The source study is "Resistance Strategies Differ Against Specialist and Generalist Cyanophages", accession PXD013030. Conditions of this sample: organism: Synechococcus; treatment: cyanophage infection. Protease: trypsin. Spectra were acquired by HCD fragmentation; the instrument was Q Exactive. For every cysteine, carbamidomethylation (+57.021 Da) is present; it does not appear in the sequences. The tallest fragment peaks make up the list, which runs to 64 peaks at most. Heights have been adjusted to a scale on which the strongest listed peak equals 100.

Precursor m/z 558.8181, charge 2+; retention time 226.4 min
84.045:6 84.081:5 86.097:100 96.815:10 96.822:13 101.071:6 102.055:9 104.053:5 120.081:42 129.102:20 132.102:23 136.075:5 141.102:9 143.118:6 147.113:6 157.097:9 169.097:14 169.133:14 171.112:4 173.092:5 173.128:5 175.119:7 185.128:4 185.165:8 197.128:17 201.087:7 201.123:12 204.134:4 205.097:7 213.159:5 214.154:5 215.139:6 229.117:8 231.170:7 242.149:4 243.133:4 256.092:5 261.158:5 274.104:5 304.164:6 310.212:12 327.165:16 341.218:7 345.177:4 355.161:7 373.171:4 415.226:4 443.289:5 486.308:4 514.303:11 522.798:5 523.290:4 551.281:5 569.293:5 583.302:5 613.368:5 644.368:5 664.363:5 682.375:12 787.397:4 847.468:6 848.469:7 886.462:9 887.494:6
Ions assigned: y1 +L (132.10); y2 +V (231.17); b3 +ESG (274.10); b4 +V (373.17); b6 +PV (569.29); b7 +I (682.38); b9 +FG (886.46); y2-H2O (213.16); b3-H2O (256.09); b4-H2O (355.16); b6-H2O (551.28); b7-H2O (664.36); a1 (102.06); a4 (345.18); internal GV-CO (129.10); internal GV (157.10); internal VP-CO (169.13); internal VP (197.13); internal FG (205.10); internal IF (261.16); internal FGV (304.16); internal PVI (310.21); internal PVIFG (514.30); internal PVIFGV (613.37); imm E-H2O (84.05); imm L/I (86.10); imm F (120.08)
Peptide call: ESGVPVIFGVL
ID confidence: near certain
Formula: C53H85N11O15
Theoretical neutral mass: 1115.6227 Da
Precursor error: -0.9 ppm
Matched intensity: 60%
Bond coverage: 6 of 10
Termini: one end was not made by the enzyme
Residues whose order the peaks leave open: E1-G3, P5-V6, F8-G9